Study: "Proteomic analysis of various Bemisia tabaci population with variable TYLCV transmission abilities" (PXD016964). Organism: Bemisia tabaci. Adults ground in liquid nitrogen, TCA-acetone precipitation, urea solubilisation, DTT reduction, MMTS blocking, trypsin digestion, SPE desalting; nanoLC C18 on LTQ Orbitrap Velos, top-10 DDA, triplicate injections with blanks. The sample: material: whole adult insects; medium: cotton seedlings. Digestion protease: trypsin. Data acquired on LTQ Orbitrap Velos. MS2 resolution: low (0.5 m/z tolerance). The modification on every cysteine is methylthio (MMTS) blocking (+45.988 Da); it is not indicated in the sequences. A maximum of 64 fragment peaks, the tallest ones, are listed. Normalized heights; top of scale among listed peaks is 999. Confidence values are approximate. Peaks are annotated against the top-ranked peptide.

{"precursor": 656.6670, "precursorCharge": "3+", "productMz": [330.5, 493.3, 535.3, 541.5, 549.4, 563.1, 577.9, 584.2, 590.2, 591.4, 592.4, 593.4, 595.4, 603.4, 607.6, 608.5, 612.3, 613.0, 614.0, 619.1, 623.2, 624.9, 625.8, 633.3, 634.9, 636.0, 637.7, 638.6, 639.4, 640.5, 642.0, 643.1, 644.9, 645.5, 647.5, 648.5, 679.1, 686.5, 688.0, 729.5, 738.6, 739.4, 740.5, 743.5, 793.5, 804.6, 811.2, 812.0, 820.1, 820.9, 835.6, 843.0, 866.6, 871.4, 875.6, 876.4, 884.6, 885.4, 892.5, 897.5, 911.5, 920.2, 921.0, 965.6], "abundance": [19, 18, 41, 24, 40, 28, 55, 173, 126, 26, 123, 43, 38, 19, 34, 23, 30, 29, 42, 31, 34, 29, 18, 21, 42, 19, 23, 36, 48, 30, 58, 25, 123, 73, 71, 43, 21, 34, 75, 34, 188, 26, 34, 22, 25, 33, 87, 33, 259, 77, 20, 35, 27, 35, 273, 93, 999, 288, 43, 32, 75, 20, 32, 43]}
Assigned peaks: 738.6 y14++, 820.1 y15++, 884.6 y16++, 590.2 y16+++, 493.3 b4, 811.2 y15-H2O++, 875.6 y16-H2O++, 584.2 y16-H2O+++
Proposed peptide: TVEYTASHAHGFNAVVHK (confidence 90%)
Matched intensity: 46% | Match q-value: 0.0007 | Protein's organism: Bemisia tabaci